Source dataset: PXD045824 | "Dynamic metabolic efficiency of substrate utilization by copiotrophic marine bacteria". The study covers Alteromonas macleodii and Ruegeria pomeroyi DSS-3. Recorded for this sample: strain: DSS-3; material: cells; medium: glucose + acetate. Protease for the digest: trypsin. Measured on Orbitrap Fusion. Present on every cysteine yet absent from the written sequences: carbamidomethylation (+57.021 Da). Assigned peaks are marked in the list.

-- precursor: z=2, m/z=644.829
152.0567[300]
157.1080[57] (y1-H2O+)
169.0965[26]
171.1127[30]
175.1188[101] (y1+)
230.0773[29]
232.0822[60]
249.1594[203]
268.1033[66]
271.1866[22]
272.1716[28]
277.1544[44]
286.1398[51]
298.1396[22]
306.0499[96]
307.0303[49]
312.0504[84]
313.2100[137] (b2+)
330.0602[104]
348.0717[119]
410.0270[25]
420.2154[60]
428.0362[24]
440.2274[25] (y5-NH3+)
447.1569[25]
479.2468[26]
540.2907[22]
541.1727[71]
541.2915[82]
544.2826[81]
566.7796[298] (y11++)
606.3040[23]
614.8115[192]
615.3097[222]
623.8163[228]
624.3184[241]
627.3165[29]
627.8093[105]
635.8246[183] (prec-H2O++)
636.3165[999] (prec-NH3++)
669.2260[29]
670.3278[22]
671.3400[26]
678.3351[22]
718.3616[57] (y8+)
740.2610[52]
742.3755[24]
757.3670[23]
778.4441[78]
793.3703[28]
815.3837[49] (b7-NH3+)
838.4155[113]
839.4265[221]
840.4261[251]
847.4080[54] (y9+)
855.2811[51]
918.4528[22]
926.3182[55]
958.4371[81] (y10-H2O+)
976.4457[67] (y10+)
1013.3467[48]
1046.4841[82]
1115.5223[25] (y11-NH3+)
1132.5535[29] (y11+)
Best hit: RREEGGFPGAGR (very likely, 90%)
PTMs: none
Chemical formula: C53H85N21O17
Monoisotopic mass: 1287.6432 Da
Share of listed intensity explained: 35%
Bonds covered: 5 of 11
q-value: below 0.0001
Protein match: aminomethyltransferase (gcvT, Q5LLH0)
Organism: Ruegeria pomeroyi